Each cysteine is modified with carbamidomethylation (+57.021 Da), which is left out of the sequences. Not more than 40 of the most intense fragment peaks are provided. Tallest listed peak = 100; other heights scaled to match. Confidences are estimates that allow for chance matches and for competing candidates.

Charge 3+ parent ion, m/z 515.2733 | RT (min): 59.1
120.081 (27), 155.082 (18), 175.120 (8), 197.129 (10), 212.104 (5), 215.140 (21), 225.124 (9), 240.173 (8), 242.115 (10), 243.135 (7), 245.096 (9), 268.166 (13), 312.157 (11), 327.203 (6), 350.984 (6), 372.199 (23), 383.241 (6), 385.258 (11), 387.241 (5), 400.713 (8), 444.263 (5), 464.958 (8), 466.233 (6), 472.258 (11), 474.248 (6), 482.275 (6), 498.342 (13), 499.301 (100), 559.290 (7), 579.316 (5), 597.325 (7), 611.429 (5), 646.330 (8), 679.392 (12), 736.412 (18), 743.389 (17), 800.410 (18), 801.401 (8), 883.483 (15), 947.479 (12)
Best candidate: ELSPGIFGPM[Oxidation]PNLR
Conf.: 99%
Alternatives: none in contention
Modified residues: oxidation on M10
Formula: C69H110N18O20S
Calculated monoisotopic mass: 1542.7864 Da
Mass error: +7.5 ppm
Bonds covered: 9 of 13
Protein's organism: Homo sapiens
Residues whose order the peaks leave open: S3-P4, G5-I6, P11-L13
Peak labels:
* 175.120 = y1
* 499.301 = y4
* 646.330 = y5
* 743.389 = y6
* 372.199 = y6(2+)
* 800.410 = y7
* 400.713 = y7(2+)
* 947.479 = y8
* 474.248 = y8(2+)
* 559.290 = y10(2+)
* 472.258 = y13(3+)
* 243.135 = b2
* 597.325 = b6
* 482.275 = y4-17
* 679.392 = y6-64
* 736.412 = y7-64
* 883.483 = y8-64
* 225.124 = b2-18
* 312.157 = b3-18
* 466.233 = b5-18
* 579.316 = b6-18
* 215.140 = a2
* 155.082 = internal PG
* 212.104 = internal PN
* 242.115 = internal SPG
* 245.096 = internal PM[Oxidation]
* 268.166 = internal PGI
* 120.081 = F immonium

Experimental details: In terms of species, the sample is from Homo sapiens. The proteins were cleaved with trypsin. MS2 fragmentation method: HCD.